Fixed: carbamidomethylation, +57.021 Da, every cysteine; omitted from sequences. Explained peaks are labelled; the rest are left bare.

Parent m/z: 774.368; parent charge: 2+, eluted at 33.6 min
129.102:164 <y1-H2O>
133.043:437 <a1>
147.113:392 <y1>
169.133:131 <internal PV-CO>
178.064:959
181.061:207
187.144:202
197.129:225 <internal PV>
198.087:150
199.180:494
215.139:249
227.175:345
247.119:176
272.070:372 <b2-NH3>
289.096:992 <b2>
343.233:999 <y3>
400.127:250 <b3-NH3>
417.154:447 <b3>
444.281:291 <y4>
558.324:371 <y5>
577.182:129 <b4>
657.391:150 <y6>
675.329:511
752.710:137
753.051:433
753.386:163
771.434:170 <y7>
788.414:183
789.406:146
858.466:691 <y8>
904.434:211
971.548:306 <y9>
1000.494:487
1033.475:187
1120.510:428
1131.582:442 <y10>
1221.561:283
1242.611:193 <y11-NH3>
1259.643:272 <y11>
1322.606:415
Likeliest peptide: CQQCLSNVNTPVK
Probability correct: 99%
PTMs: only the fixed ones
From protein: Cohesin subunit SA-1 (STAG1, Q8WVM7)
Observed mass: 1546.721 Da

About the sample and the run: Biological source: Homo sapiens. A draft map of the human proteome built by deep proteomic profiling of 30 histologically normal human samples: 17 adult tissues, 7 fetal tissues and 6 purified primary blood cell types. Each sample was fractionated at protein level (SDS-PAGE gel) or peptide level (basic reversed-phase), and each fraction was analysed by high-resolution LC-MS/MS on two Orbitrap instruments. Conditions of this sample: clinical group: histologically normal; time: adult; material: B cells; extract: basic reversed-phase peptide fractionation; method: basic reversed-phase fractionation, LTQ Orbitrap Elite; fraction: 22. Acquired with HCD fragmentation.